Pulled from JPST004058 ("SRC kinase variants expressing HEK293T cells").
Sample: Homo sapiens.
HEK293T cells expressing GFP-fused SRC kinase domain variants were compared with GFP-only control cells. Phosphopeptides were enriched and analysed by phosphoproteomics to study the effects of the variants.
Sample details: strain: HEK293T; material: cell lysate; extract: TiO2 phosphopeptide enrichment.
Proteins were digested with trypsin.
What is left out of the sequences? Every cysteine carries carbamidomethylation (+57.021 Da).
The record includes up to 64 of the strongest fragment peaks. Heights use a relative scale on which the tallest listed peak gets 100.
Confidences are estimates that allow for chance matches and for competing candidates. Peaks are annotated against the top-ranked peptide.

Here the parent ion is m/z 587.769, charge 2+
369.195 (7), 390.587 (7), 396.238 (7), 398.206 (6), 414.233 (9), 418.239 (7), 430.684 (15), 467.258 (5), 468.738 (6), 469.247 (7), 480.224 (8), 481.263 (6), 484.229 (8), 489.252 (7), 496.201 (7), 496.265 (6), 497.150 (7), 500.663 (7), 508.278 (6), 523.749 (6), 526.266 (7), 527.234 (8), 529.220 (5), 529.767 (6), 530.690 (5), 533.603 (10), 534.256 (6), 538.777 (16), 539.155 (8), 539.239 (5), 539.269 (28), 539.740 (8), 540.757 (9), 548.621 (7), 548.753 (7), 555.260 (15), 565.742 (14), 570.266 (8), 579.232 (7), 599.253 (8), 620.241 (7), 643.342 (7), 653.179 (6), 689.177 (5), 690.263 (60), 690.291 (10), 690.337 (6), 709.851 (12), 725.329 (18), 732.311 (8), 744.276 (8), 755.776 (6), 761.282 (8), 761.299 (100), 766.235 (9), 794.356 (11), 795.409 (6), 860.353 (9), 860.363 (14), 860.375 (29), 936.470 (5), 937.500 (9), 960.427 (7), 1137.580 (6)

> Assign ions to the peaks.
690.26 → y6
761.30 → y7 +A
860.36 → y8 +V
430.68 → y8(2+)
480.22 → y9(2+) +V
414.23 → b4
643.34 → b7 +ATG
744.28 → y7-NH3
467.26 → b5-H2O
538.78 → p-H3PO4(2+)

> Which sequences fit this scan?
NTVVATGGY(+79.97)GR (confident)